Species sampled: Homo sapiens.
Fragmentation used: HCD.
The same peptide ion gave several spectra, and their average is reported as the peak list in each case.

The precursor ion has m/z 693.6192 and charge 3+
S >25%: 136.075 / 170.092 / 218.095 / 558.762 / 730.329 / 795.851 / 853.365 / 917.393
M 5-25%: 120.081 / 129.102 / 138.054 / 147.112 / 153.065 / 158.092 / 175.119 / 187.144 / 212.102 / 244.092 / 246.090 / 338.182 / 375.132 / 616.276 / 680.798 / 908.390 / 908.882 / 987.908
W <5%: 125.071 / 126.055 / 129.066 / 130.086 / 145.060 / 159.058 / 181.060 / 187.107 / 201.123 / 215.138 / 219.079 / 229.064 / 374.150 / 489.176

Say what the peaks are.
Y immonium 136.075; a2 218.095; b2-17 229.064; int(QD) 244.092; b2 246.090; b3 374.150; int(MQD) 375.132; b4 489.176; y8(2+) 558.762; y9(2+) 616.276; y10(2+) 680.798; y11(2+) 730.329; y12(2+) 795.851; y13(2+) 853.365; y14-18(2+) 908.390; b14(2+) 908.882; y14(2+) 917.393

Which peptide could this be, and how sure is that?
  NMQDMVEDYRNKYEDE, probability 99%

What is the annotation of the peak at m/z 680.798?
The ion observed at m/z 680.798 is y10(2+). It represents the last 10 residues (EDYRNKYEDE), charge 2+.

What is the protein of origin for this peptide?
Keratin, type II cytoskeletal 1 (KRT1, P04264), residues 258 to 273.

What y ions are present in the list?
y8, y9, y10, y11, y12, y13 and y14.